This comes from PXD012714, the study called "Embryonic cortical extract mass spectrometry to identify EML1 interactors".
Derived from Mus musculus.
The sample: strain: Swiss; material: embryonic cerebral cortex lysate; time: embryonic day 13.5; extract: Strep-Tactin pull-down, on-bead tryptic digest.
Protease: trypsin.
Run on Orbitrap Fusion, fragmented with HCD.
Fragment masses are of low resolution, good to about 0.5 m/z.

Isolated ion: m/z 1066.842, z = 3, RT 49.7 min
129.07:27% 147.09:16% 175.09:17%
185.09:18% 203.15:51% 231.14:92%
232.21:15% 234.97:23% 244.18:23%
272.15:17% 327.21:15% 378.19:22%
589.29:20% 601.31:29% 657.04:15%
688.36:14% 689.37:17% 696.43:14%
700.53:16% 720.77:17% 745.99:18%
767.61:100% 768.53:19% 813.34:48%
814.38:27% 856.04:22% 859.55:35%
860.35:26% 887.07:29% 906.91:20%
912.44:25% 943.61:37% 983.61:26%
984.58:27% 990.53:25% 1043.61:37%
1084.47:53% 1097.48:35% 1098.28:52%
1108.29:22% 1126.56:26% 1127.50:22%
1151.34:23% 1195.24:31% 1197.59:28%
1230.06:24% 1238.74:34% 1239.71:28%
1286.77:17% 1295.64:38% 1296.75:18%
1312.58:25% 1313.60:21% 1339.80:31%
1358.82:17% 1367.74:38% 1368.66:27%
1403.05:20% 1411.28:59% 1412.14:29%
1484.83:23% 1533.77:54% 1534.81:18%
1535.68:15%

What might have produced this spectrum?
1. TEFSGSNSSSETVLSSSAQDITAVNSSSYKK: 90%

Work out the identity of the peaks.
129.07 y1-H2O; 147.09 y1; 203.15 a2; 231.14 b2; 378.19 b3; 720.77 y13(2+); 813.34 y7; 814.38 y7 M+1; 887.07 y17(2+); 912.44 y8; 943.61 y18(2+); 983.61 y9; 1043.61 y20(2+); 1084.47 y10; 1108.29 y21(2+) or b22(2+); 1151.34 y22(2+); 1195.24 y23(2+); 1197.59 y11; 1230.06 y24-NH3(2+) or y24-H2O(2+); 1238.74 y24(2+); 1286.77 y25-H2O(2+); 1295.64 y25(2+); 1312.58 y12; 1358.82 y27-H2O(2+); 1367.74 y27(2+); 1411.28 y28(2+); 1484.83 y29(2+)